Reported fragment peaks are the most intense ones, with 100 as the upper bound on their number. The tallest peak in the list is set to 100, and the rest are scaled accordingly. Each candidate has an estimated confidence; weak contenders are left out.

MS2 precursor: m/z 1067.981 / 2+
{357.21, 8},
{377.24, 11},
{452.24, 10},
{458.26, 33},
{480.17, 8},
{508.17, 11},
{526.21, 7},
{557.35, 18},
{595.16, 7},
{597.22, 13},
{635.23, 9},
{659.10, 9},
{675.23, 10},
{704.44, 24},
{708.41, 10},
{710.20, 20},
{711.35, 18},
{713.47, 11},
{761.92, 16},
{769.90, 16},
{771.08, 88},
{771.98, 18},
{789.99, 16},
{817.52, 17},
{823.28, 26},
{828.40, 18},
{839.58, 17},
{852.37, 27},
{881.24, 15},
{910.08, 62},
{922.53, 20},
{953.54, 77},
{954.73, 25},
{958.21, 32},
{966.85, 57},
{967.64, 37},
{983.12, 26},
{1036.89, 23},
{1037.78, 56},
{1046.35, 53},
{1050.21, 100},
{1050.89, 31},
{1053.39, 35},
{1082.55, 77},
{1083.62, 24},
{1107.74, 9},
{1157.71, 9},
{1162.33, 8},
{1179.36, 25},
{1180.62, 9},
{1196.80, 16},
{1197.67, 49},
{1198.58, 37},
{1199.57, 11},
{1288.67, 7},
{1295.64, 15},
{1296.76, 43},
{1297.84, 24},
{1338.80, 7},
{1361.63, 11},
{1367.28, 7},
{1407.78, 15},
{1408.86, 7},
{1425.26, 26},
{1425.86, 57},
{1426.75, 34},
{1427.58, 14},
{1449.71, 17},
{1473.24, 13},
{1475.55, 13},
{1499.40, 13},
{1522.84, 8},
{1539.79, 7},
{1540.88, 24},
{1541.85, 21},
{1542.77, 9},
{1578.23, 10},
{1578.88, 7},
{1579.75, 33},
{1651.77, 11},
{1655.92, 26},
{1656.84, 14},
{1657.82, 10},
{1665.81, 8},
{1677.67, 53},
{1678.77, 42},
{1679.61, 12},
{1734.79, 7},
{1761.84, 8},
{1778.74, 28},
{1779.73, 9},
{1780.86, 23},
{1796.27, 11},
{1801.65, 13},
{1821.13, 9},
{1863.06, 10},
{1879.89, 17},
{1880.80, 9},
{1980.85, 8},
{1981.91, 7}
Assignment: AMNYDDEVDETR(+10.01)EVTTTK(+8.01)
Chance of being right: 0.99
Chemical formula: C74[13C]12H137N17[15N]6O37S | Monoisotopic mass: 2133.9491 Da | Share of listed intensity explained: 52% | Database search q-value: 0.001 | Precursor neutral mass: 2133.947 Da | Order taken from the database: A1-M2
Interpreted peaks: 357.21 (y3), 458.26 (y4), 557.35 (y5), 852.37 (y7), 953.54 (y8), 1082.55 (y9), 1197.67 (y10), 1296.76 (y11), 1425.86 (y12), 713.47 (y12++), 1540.88 (y13), 771.08 (y13++), 1655.92 (y14), 828.40 (y14++), 910.08 (y15++), 966.85 (y16++), 480.17 (b4), 595.16 (b5), 710.20 (b6), 1053.39 (b9), 1449.71 (b12), 789.99 (b13++), 1677.67 (b14), 1778.74 (b15), 1879.89 (b16), 1980.85 (b17), 1180.62 (y10-NH3), 452.24 (a4), 954.73 (y8 13C), 1083.62 (y9 13C), 1198.58 (y10 13C), 1297.84 (y11 13C), 1426.75 (y12 13C), 1541.85 (y13 13C), 1656.84 (y14 13C), 1678.77 (b14 13C), 1779.73 (b15 13C), 1880.80 (b16 13C), 1981.91 (b17 13C)

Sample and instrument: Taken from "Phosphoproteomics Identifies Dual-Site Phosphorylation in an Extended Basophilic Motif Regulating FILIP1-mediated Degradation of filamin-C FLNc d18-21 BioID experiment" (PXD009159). Organism: Mus musculus. Triple SILAC C2 myotubes with electrical pulse stimulation for 4 h, 50 µM biotin for 24 h, lysates mixed 1:1:1, streptavidin bead capture, on-bead trypsin digestion, nano-RPLC C18 on LTQ Orbitrap Elite with CID. The sample: strain: C2; material: myotubes; treatment: electrical pulse stimulation 4 h; time: differentiation day 4; extract: streptavidin pull-down of biotinylated proteins; mixed conditions: BirA* control, BirA*-FLNc d18-21 with biotin, BirA*-FLNc d18-21 without biotin. Protease for the digest: trypsin. Spectrometer: LTQ Orbitrap Elite. MS2 resolution: low (0.5 m/z tolerance).